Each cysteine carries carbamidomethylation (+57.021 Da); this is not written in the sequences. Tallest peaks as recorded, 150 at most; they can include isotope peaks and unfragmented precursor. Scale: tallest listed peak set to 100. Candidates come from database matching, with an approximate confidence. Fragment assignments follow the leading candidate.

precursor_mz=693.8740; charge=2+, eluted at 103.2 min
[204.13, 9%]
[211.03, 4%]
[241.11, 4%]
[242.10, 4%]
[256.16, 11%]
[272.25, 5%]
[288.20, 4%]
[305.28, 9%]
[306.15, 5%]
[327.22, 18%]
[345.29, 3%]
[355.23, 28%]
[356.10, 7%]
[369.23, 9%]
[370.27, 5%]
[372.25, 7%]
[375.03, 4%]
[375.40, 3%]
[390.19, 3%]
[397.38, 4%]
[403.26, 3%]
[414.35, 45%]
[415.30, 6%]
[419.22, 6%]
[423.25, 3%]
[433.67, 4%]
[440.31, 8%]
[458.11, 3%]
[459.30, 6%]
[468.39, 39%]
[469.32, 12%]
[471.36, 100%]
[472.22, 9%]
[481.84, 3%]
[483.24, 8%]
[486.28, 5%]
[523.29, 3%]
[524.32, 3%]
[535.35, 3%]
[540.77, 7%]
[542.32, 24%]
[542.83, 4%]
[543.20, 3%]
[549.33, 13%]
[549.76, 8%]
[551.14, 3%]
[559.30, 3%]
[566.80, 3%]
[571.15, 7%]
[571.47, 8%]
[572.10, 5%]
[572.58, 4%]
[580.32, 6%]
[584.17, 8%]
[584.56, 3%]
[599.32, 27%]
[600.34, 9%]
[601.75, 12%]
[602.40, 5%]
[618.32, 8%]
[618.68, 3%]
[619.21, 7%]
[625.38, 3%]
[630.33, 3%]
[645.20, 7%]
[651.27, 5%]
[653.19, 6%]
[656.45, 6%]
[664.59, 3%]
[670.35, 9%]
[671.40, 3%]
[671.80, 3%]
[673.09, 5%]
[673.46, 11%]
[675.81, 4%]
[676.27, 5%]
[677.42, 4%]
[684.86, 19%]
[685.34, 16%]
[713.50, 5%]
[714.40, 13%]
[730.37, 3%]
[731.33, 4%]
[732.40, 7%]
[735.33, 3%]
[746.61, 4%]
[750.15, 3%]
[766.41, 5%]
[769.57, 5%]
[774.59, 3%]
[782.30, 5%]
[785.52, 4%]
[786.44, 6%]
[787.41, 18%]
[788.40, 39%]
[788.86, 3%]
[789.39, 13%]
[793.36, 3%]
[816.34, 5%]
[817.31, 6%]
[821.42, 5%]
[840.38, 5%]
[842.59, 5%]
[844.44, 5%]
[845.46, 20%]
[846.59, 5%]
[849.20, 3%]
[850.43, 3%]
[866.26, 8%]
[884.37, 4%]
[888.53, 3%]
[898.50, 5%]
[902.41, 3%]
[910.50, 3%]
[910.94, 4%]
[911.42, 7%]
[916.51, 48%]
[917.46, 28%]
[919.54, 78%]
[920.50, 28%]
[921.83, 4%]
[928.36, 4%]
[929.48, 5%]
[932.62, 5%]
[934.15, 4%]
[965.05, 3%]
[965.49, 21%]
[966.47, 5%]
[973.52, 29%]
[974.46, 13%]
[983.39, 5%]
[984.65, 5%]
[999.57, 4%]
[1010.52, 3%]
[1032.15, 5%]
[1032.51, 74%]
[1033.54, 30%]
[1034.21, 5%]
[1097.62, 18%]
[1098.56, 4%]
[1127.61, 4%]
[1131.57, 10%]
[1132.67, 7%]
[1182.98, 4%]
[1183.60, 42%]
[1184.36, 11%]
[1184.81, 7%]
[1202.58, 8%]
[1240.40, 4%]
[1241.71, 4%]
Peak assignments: 204.13 is y(2); 414.35 is y(4); 471.36 is y(5); 542.32 is y(6); 673.46 is y(7); 788.40 is y(8); 919.54 is y(9); 1032.51 is y(10); 1131.57 is y(11); 1202.58 is y(12); 601.75 is y(12)^2+; 256.16 is b(3); 355.23 is b(4); 468.39 is b(5); 599.32 is b(6); 714.40 is b(7); 845.46 is b(8); 916.51 is b(9); 973.52 is b(10); 1183.60 is b(12); 524.32 is y(6)-18; 902.41 is y(9)-17; 898.50 is b(9)-18; 327.22 is a(4); 440.31 is a(5); 684.86 is precursor-18^2+; 356.10 is b(4) iso1; 415.30 is y(4) iso1; 469.32 is b(5) iso1; 472.22 is y(5) iso1; 600.34 is b(6) iso1; 846.59 is b(8) iso1; 917.46 is b(9) iso1; 920.50 is y(9) iso1; 974.46 is b(10) iso1; 1033.54 is y(10) iso1; 1132.67 is y(11) iso1
Candidate sequences:
- LAAVLMDMAGPLGK	99%
Mods: none; Molecular formula: C61H107N15O17S2; Calculated mass: 1385.7411 Da; Precursor error: -5.5 ppm; Share of listed intensity explained: 59%; Protein match: Uncharacterized protein (AB1Y20_004969, A0AB34J568); Residues: 365-378; Species: Prymnesium parvum; Observed mass: 1385.733 Da

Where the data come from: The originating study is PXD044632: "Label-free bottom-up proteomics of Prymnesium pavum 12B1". The sample originates from Prymnesium parvum. Conditions of this sample: strain: 12B1; material: lyophilized cell pellet; extract: tryptic peptides (urea/SDS lysate). Protease used: trypsin. Peptides were fragmented with CID and the spectra were recorded on Orbitrap Fusion. The fragment scans are low resolution (about ±0.5 m/z).